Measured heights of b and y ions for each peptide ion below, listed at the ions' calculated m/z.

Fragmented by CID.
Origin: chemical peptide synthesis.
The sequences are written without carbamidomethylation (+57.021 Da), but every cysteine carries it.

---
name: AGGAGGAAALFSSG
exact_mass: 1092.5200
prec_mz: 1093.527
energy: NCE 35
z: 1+
peaks:
- [397.172, 4, "y4"]
- [510.256, 6, "y5"]
- [513.242, 7, "b8"]
- [581.293, 7, "y6"]
- [584.279, 17, "b9"]
- [652.330, 13, "y7"]
- [697.363, 52, "b10"]
- [723.367, 8, "y8"]
- [780.389, 3, "y9"]
- [837.410, 12, "y10"]
- [844.431, 100, "b11"]
- [908.447, 3, "y11"]
- [931.463, 40, "b12"]
- [965.469, 13, "y12"]
- [1018.495, 51, "b13"]
- [1022.490, 7, "y13"]

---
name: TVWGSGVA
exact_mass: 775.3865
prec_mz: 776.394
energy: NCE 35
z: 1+
peaks:
- [387.203, 1, "b3"]
- [390.198, 5, "y5"]
- [444.224, 4, "b4"]
- [531.256, 7, "b5"]
- [576.278, 62, "y6"]
- [588.278, 12, "b6"]
- [687.346, 100, "b7"]

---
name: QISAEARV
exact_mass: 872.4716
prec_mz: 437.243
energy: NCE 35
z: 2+
peaks:
- [242.150, 8, "b2"]
- [274.187, 16, "y2"]
- [316.672, 23, "y6^2+"]
- [329.182, 46, "b3"]
- [345.224, 46, "y3"]
- [373.214, 2, "y7^2+"]
- [378.704, 40, "b7^2+"]
- [400.219, 13, "b4"]
- [474.267, 49, "y4"]
- [529.262, 9, "b5"]
- [545.304, 100, "y5"]
- [600.299, 3, "b6"]
- [632.336, 23, "y6"]
- [756.400, 14, "b7"]

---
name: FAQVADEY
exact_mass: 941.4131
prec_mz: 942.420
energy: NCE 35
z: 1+
peaks:
- [347.171, 7, "b3"]
- [446.240, 10, "b4"]
- [497.188, 4, "y4"]
- [517.277, 18, "b5"]
- [596.256, 16, "y5"]
- [632.304, 22, "b6"]
- [724.315, 14, "y6"]
- [761.346, 100, "b7"]
- [795.352, 13, "y7"]

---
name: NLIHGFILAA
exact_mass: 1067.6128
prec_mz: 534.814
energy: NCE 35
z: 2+
peaks:
- [161.092, 4, "y2"]
- [274.176, 5, "y3"]
- [341.218, 1, "b3"]
- [387.260, 3, "y4"]
- [454.771, 15, "b8^2+"]
- [478.277, 3, "b4"]
- [490.290, 100, "b9^2+"]
- [682.367, 5, "b6"]
- [728.409, 2, "y7"]
- [795.451, 16, "b7"]
- [841.493, 4, "y8"]
- [908.535, 34, "b8"]
- [979.572, 2, "b9"]